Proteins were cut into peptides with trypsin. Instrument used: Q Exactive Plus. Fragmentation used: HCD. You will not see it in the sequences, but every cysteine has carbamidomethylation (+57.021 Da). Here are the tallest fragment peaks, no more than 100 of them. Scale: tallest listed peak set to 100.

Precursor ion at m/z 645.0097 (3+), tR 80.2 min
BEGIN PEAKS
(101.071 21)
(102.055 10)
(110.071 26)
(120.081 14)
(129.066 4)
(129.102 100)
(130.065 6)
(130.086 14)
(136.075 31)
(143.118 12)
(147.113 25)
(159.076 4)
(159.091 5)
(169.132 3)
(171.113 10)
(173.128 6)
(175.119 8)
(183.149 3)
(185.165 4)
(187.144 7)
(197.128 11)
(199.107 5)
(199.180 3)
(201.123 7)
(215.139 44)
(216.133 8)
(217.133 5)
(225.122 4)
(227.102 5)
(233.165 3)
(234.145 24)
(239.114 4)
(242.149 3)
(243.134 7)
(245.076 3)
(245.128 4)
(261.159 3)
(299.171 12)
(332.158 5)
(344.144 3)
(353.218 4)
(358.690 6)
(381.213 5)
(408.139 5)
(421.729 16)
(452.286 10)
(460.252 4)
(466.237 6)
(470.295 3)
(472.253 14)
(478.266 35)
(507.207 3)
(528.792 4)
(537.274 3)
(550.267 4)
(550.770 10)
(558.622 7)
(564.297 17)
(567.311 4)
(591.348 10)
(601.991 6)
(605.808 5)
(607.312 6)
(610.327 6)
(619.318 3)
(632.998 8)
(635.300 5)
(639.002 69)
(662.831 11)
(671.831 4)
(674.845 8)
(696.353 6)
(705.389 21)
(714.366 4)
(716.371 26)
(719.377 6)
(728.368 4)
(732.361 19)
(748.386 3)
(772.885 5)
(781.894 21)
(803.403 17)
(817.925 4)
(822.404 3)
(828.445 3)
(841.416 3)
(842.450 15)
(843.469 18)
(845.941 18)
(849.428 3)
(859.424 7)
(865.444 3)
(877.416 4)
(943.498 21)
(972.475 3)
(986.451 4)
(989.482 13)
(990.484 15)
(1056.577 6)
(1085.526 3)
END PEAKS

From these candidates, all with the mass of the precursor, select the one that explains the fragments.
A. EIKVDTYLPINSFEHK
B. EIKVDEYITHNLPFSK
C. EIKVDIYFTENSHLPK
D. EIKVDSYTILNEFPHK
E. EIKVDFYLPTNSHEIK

Result: B, EIKVDEYITHNLPFSK. How many b and y ions does each candidate match? 8 for A, 22 for B, 7 for C, 7 for D and 8 for E.

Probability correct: 0.99
Fragment ions: 147.11: y1 | 234.15: y2 | 381.21: y3 | 478.27: y4 | 591.35: y5 | 705.39: y6 | 842.45: y7 | 421.73: y7++ | 943.50: y8 | 472.25: y8++ | 1056.58: y9 | 528.79: y9++ | 610.33: y10++ | 674.85: y11++ | 732.36: y12++ | 781.89: y13++ | 845.94: y14++ | 564.30: y14+++ | 601.99: y15+++ | 243.13: b2 | 470.30: b4 | 714.37: b6 | 671.83: b11++ | 728.37: b12++ | 129.10: y1-H2O | 130.09: y1-NH3 | 216.13: y2-H2O | 460.25: y4-H2O | 772.89: y13-H2O++ | 225.12: b2-H2O | 353.22: b3-H2O | 452.29: b4-H2O | 567.31: b5-H2O | 696.35: b6-H2O | 859.42: b7-H2O | 537.27: b9-H2O++ | 605.81: b10-H2O++ | 662.83: b11-H2O++ | 719.38: b12-H2O++ | 102.06: a1 | 215.14: a2 | 639.00: precursor-H2O+++ | 217.13: int(PF-CO) | 239.11: int(TH) | 245.08: int(DE) | 245.13: int(PF) | 332.16: int(PFS) | 344.14: int(VDE) | 408.14: int(DEY) | 466.24: int(ITHN) | 507.21: int(VDEY) | 110.07: Imm-H | 120.08: Imm-F | 136.08: Imm-Y